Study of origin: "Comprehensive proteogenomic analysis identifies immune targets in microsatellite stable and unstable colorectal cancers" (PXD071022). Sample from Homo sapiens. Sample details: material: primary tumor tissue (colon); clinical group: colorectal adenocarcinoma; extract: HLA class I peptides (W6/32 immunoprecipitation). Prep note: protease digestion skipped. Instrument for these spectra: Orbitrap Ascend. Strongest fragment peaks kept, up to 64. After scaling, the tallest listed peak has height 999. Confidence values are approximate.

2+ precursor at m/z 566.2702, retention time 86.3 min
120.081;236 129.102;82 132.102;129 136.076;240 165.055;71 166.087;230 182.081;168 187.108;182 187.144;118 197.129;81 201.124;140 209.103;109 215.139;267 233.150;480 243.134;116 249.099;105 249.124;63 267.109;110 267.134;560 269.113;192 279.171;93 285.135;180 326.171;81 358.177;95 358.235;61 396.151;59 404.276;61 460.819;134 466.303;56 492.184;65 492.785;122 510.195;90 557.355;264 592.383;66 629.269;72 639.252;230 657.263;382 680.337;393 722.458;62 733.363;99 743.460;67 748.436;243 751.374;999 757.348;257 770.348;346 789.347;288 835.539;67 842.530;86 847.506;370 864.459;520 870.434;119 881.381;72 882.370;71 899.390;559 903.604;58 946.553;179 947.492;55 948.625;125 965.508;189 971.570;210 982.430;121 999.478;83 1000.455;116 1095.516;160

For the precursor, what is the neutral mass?
It comes to 1130.526 Da, via (m/z − 1.00728) × 2.

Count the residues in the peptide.
A total of 9 residues.

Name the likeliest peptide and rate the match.
EHENFLETI (confidence 99%)

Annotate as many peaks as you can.
b(7) at 899.390, y(2) at 233.150, b(5) at 657.263, b(6) at 770.348, y(2)-H2O at 215.139, imm F at 120.081, b(5)-H2O at 639.252, y(1) at 132.102, b(8)-H2O at 982.430, b(2) at 267.109, b(2)-H2O at 249.099, b(4) at 510.195, a(5) at 629.269, b(7)-H2O at 881.381, b(7)-NH3 at 882.370, b(4)-H2O at 492.184, b(3) at 396.151
Likely also present: AHEGTLAAITF (2+, m/z 565.80): y(1) at 166.087, b(2) at 209.103, y(2) at 267.134, b(7) at 680.337, b(8) at 751.374, b(9) at 864.459, b(10) at 965.508